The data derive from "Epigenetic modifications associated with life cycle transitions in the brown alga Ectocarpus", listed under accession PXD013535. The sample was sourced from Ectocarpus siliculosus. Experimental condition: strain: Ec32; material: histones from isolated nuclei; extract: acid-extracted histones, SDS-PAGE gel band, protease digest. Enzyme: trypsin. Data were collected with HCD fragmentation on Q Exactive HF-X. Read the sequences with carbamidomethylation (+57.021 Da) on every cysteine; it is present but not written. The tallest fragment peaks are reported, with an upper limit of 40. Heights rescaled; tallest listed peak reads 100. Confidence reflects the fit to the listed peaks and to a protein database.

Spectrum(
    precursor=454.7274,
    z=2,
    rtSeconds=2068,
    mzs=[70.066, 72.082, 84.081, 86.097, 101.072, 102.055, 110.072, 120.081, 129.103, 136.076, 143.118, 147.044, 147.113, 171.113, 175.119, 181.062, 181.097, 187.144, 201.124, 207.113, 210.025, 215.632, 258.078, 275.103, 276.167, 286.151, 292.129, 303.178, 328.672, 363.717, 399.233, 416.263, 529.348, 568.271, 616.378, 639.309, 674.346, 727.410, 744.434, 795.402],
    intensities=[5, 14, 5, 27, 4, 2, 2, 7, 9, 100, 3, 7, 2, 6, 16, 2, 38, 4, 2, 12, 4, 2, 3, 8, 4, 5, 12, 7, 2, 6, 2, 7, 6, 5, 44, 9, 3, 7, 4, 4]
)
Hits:
1) SFQELER (50%)
2) CPYALQR with an M+1 precursor (5%)
Observed mass: 907.440 Da
Peak labels (top candidate): 175.119 y1 | 674.346 y5 | 286.151 y2-H2O | 399.233 y3-H2O | 328.672 y5-H2O++ | 207.113 a2 | 86.097 imm(L/I) | 101.072 imm(Q) | 102.055 imm(E) | 120.081 imm(F)
Likely co-fragmented peptide: YQSLIQR, charge 2, m/z 454.25; its peaks: 292.129 b2 | 303.178 y2 | 416.263 y3 | 529.348 y4 | 616.378 y5 | 744.434 y6